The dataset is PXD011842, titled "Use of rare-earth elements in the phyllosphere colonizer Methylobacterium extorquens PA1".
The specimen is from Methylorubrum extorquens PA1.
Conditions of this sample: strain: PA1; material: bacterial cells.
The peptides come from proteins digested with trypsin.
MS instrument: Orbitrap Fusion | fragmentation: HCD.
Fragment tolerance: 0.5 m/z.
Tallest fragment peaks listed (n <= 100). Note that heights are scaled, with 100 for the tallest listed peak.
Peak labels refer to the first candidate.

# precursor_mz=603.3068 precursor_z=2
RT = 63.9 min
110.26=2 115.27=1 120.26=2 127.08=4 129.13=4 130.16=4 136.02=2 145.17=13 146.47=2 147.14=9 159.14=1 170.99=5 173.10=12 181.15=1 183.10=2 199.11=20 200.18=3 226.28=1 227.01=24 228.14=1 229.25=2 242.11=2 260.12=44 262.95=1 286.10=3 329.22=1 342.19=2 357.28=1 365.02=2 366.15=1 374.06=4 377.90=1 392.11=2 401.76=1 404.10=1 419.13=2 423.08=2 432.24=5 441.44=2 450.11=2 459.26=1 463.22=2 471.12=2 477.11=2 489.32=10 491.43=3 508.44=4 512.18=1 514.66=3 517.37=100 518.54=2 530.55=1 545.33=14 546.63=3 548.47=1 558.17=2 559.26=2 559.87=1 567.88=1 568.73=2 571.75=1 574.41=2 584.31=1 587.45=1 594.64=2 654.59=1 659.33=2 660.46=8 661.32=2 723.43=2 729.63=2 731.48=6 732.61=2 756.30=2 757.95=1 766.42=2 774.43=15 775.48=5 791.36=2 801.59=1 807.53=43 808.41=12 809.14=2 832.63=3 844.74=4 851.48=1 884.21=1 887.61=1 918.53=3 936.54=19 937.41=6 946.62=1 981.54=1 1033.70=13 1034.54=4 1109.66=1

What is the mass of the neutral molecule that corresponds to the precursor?
Take the m/z, subtract 1.00728, multiply what remains by 2, and you get 1204.599 Da.

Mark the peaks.
147.14 -> y1 +K, 260.12 -> y2 +I, 432.24 -> y4 +GD, 545.33 -> y5 +L, 660.46 -> y6 +D, 807.53 -> y7 +F, 936.54 -> y8 +E, 1033.70 -> y9 +P, 517.37 -> y9(2+), 173.10 -> b2 +AT, 661.32 -> b6, 774.43 -> b7 +L, 129.13 -> y1-18, 130.16 -> y1-17, 756.30 -> b7-18, 145.17 -> a2, 775.48 -> b7 isotope, 808.41 -> y7 isotope, 937.41 -> y8 isotope, 1034.54 -> y9 isotope

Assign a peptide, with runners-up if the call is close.
ATPEFDLGDIK
Conf.: secure, 99%

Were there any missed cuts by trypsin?
No missed cleavages.